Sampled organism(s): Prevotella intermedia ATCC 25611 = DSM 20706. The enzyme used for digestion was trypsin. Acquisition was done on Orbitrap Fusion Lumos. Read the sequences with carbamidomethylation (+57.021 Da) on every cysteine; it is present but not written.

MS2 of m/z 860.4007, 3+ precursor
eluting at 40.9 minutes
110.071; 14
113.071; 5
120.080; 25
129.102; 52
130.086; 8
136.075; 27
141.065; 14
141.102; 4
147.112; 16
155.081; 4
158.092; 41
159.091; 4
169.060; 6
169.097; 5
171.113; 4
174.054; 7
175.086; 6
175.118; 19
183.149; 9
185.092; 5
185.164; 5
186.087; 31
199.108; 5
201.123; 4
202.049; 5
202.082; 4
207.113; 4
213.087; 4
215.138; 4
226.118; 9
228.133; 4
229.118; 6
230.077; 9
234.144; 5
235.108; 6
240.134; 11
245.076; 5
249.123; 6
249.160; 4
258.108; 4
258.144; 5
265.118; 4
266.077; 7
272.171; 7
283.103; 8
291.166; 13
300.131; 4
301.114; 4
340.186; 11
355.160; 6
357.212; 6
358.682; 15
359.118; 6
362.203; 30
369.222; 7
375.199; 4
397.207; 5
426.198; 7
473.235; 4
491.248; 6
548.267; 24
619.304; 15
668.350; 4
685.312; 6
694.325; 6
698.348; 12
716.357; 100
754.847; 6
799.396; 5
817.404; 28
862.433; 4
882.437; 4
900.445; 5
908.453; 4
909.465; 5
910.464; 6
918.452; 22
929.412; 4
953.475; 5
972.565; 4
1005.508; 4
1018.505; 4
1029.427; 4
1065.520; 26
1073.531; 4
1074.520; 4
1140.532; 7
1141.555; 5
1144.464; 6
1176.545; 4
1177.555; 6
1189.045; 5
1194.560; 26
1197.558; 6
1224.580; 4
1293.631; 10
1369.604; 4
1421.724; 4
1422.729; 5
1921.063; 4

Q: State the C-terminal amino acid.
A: Lysine, written K.

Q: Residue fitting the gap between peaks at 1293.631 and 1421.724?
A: Between the peaks lies a gap of 128.093, matching lysine (K), for which the residue mass is 128.095.

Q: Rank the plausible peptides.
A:
  NANDEW(diox)GPLEKVEFTTPAGEAGSK, 90%

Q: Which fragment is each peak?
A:
m/z 120.080: F immonium
m/z 129.102: y1-18
m/z 130.086: y1-17
m/z 141.102: PA-28 internal
m/z 147.112: y1
m/z 155.081: GP internal
m/z 158.092: a2
m/z 159.091: W immonium
m/z 169.060: b2-17
m/z 169.097: PA internal
m/z 171.113: TP-28 internal
m/z 186.087: b2
m/z 199.108: TP internal
m/z 201.123: VE-28 internal
m/z 202.082: ND-28 internal
m/z 226.118: PAG internal
m/z 229.118: VE internal
m/z 230.077: ND internal
m/z 234.144: y2
m/z 240.134: EK-18 internal
m/z 245.076: DE internal
m/z 249.123: FT internal
m/z 258.108: AGE internal
m/z 258.144: EK internal
m/z 283.103: b3-17
m/z 291.166: y3
m/z 300.131: b3
m/z 301.114: AND internal
m/z 340.186: PLE internal
m/z 355.160: PAGE internal
m/z 357.212: EKV internal
m/z 358.682: y8(2+)
m/z 359.118: NDE internal
m/z 362.203: y4
m/z 397.207: GPLE internal
m/z 426.198: PAGEA internal
m/z 473.235: y5-18
m/z 491.248: y5
m/z 548.267: y6
m/z 619.304: y7
m/z 698.348: y8-18
m/z 716.357: y8
m/z 799.396: y9-18
m/z 817.404: y9
m/z 900.445: y10-18
m/z 909.465: y18(2+)
m/z 918.452: y10
m/z 1018.505: y19(2+)
m/z 1029.427: b9
m/z 1065.520: y11
m/z 1140.532: y21(2+)
m/z 1176.545: y12-18
m/z 1177.555: y12-18 isotope
m/z 1189.045: y22-17(2+)
m/z 1194.560: y12
m/z 1197.558: y22(2+)
m/z 1293.631: y13
m/z 1421.724: y14
m/z 1422.729: y14 isotope

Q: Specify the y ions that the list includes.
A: y1, y2, y3, y4, y5, y6, y7, y8, y9, y10, y11, y12, y13, y14, y18, y19, y21 and y22.